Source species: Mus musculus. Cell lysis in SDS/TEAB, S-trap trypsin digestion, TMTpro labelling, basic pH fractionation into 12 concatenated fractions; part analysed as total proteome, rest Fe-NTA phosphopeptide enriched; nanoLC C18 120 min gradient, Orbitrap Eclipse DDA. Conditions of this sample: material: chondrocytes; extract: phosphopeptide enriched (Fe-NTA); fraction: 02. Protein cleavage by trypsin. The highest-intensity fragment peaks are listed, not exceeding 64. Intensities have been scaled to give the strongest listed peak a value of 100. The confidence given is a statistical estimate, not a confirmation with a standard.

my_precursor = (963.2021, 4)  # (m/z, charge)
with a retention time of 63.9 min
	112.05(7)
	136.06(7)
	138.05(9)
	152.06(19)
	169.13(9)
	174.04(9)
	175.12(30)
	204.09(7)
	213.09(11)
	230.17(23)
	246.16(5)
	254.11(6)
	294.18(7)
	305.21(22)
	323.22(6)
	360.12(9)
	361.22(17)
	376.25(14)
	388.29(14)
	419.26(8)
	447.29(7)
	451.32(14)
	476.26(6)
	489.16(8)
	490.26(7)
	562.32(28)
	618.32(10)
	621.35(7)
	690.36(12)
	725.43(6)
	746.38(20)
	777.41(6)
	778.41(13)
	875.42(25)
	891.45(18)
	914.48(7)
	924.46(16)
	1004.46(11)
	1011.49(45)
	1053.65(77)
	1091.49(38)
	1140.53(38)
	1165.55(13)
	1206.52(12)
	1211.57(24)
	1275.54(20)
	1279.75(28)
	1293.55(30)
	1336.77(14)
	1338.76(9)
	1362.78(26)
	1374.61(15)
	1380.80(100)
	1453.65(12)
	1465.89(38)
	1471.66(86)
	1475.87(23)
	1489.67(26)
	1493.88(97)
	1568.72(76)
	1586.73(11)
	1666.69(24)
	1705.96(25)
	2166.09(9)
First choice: [+304.2071]-NTTK[+304.2071]PETIPDM[+15.9949]EDS[+79.9663]PPVSDSEEQQESVR - 80%; else [+304.2071]-NTTK[+304.2071]PETIPDM[+15.9949]EDSPPVS[+79.9663]DSEEQQESVR - 20%
The site of the modification is ambiguous.
Organism: Mus musculus; Measured neutral mass: 3848.779 Da
Peak identities for the leading candidate:
	112.05(7) "?"
	136.06(7) "?"
	138.05(9) "?"
	152.06(19) "?"
	169.13(9) "?"
	174.04(9) "?"
	175.12(30) "y1"
	204.09(7) "?"
	213.09(11) "PD internal"
	230.17(23) "?"
	246.16(5) "?"
	254.11(6) "?"
	294.18(7) "PPV internal"
	305.21(22) "whole tag"
	323.22(6) "?"
	360.12(9) "PDM[+15.9949] internal"
	361.22(17) "y3"
	376.25(14) "?"
	388.29(14) "?"
	419.26(8) "b1"
	447.29(7) "?"
	451.32(14) "?"
	476.26(6) "?"
	489.16(8) "PDM[+15.9949]E internal"
	490.26(7) "y4"
	562.32(28) "?"
	618.32(10) "y5"
	621.35(7) "b3"
	690.36(12) "?"
	725.43(6) "?"
	746.38(20) "y6"
	777.41(6) "?"
	778.41(13) "?"
	875.42(25) "y7"
	891.45(18) "?"
	914.48(7) "?"
	924.46(16) "?"
	1004.46(11) "y8"
	1011.49(45) "?"
	1053.65(77) "b4"
	1091.49(38) "y9"
	1140.53(38) "?"
	1165.55(13) "?"
	1206.52(12) "y10"
	1211.57(24) "?"
	1275.54(20) "y11-H2O"
	1279.75(28) "b6"
	1293.55(30) "y11"
	1336.77(14) "?"
	1338.76(9) "?"
	1362.78(26) "b7-H2O"
	1374.61(15) "y12-H2O"
	1380.80(100) "b7"
	1453.65(12) "?"
	1465.89(38) "a8"
	1471.66(86) "y13-H2O"
	1475.87(23) "b8-H2O"
	1489.67(26) "y13"
	1493.88(97) "b8"
	1568.72(76) "y14-H2O"
	1586.73(11) "y14"
	1666.69(24) "?"
	1705.96(25) "b10"
	2166.09(9) "b14-H3PO4"